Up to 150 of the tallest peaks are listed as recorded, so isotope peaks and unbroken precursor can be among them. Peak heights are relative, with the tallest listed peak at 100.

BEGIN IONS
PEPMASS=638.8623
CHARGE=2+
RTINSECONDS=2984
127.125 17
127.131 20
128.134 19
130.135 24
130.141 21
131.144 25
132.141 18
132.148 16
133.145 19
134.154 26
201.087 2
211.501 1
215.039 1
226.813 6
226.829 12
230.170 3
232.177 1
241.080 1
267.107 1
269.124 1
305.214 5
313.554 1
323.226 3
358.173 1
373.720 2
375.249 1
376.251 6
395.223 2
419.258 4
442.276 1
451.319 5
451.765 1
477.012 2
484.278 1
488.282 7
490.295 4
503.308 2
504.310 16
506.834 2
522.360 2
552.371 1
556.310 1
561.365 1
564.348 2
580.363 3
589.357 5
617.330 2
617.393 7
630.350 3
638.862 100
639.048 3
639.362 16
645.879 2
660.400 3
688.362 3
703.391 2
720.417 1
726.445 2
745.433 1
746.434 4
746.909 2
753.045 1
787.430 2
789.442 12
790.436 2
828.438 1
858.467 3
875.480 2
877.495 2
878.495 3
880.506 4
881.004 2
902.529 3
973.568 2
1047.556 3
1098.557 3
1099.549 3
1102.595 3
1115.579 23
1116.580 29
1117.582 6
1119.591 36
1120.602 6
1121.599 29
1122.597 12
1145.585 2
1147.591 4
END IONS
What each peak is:
- 488.282: y4
- 617.330: y5 +E
- 688.362: y6 +A
- 787.430: y7 +V
- 858.467: y8 +A
- 419.258: b1 +(+304.21)-N
- 490.295: b2 +A
- 589.357: b3 +V
- 660.400: b4 +A
- 789.442: b5 +E
- 902.529: b6 +I
- 973.568: b7 +A
- 358.173: y3-NH3
- 561.365: a3
- 630.350: p-NH3^2
- 638.862: p^2
- 305.214: whole tag
- 127.125: reporter ion
- 127.131: reporter ion
- 128.134: reporter ion
- 130.135: reporter ion
- 130.141: reporter ion
- 131.144: reporter ion
- 132.141: reporter ion
- 132.148: reporter ion
- 133.145: reporter ion
- 134.154: reporter ion
- 639.362: p^2 M+1
Assignment: (+304.21)-NAVAEIAER, high, 99%
Modified residues: a TMTpro tag on the N-terminus | Chemical formula: C48[13C]7H94N14[15N]2O18 | Theoretical neutral mass: 1275.7108 Da | Explained intensity: 58% | Cleavages seen: 7 of 8 | Order not shown by the fragments: E8-R9

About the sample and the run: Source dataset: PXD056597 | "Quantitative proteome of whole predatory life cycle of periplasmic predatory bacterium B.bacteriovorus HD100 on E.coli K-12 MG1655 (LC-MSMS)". The sample originates from Bdellovibrio bacteriovorus HD100. Experimental condition: strain: HD100 and K-12 MG1655; material: cell pellet; genotype: wild type; medium: Ca/HEPES buffer. Proteins were digested with trypsin. Instrument | Orbitrap Fusion Lumos.